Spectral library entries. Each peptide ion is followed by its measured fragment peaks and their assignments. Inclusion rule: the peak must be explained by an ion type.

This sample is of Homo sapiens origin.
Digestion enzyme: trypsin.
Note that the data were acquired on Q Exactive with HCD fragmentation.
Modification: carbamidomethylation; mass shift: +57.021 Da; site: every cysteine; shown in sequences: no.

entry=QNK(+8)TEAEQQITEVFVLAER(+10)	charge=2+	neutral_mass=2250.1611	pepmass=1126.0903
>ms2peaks
1. 185.127|334 y1
2. 225.098|190 b2-H2O
3. 314.172|97 y2
4. 344.181|156 ITE internal
5. 361.207|196 b3-H2O
6. 362.191|130 b3-NH3
7. 385.208|299 y3
8. 463.238|188 b4-NH3
9. 480.267|102 b4
10. 498.290|347 y4
11. 591.293|99 b5-H2O
12. 592.282|138 b5-NH3
13. 597.359|168 y5
14. 609.305|82 b5
15. 663.323|99 b6-NH3
16. 744.429|297 y6
17. 809.387|82 b7
18. 843.499|146 y7
19. 972.536|145 y8
20. 1073.588|428 y9
21. 1117.080|601 precursor-H2O^2+
22. 1117.578|1000 precursor-NH3^2+
23. 1186.675|251 y10
24. 1314.729|263 y11
25. 1442.789|255 y12
26. 1571.827|174 y13
27. 1642.854|184 y14
28. 1771.892|128 y15
29. 1872.963|105 y16
END
Chance of being right: 99%

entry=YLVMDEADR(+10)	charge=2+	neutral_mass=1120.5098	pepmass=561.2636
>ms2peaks
1. 136.076|1000 imm Y
2. 185.127|318 y1
3. 249.159|617 a2
4. 277.154|327 b2
5. 371.189|44 y3
6. 500.232|173 y4
7. 615.256|122 y5
8. 746.301|238 y6
9. 845.368|343 y7
END
Chance of being right: 99%